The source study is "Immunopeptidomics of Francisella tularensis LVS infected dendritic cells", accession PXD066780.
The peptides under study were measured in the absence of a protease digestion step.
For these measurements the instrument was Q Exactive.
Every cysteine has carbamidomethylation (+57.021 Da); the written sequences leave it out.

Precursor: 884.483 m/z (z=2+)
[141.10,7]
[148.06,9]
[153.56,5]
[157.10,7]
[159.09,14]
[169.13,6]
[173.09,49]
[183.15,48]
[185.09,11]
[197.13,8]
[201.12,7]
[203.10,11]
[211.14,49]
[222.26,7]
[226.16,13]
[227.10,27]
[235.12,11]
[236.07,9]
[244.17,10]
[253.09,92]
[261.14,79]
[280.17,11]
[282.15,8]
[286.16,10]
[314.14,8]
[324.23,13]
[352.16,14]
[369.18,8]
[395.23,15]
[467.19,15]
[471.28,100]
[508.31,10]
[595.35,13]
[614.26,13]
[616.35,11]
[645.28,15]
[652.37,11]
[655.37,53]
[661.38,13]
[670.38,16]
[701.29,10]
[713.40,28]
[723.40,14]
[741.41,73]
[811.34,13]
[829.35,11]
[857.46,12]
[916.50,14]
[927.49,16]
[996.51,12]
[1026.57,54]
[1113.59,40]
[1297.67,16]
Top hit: APKETTIWVSPSPILE (90%)
Modified residues: none
Taxon: Mus musculus
Peak identities:
[141.10,7] a2
[148.06,9] y1
[153.56,5] unassigned
[157.10,7] SP-CO internal
[159.09,14] imm W
[169.13,6] unassigned
[173.09,49] unassigned
[183.15,48] PI-CO internal
[185.09,11] SP internal
[197.13,8] unassigned
[201.12,7] unassigned
[203.10,11] TT internal
[211.14,49] PI internal
[222.26,7] unassigned
[226.16,13] PK internal
[227.10,27] unassigned
[235.12,11] unassigned
[236.07,9] unassigned
[244.17,10] unassigned
[253.09,92] unassigned
[261.14,79] y2
[280.17,11] b3-NH3
[282.15,8] PSP internal
[286.16,10] WV internal
[314.14,8] unassigned
[324.23,13] PIL internal
[352.16,14] unassigned
[369.18,8] SPSP internal
[395.23,15] PSPI internal
[467.19,15] unassigned
[471.28,100] y4
[508.31,10] PSPIL internal
[595.35,13] unassigned
[614.26,13] unassigned
[616.35,11] unassigned
[645.28,15] unassigned
[652.37,11] unassigned
[655.37,53] y6
[661.38,13] unassigned
[670.38,16] PKETTI internal
[701.29,10] unassigned
[713.40,28] unassigned
[723.40,14] b7-H2O
[741.41,73] b7
[811.34,13] unassigned
[829.35,11] unassigned
[857.46,12] unassigned
[916.50,14] unassigned
[927.49,16] b8
[996.51,12] unassigned
[1026.57,54] b9
[1113.59,40] b10
[1297.67,16] b12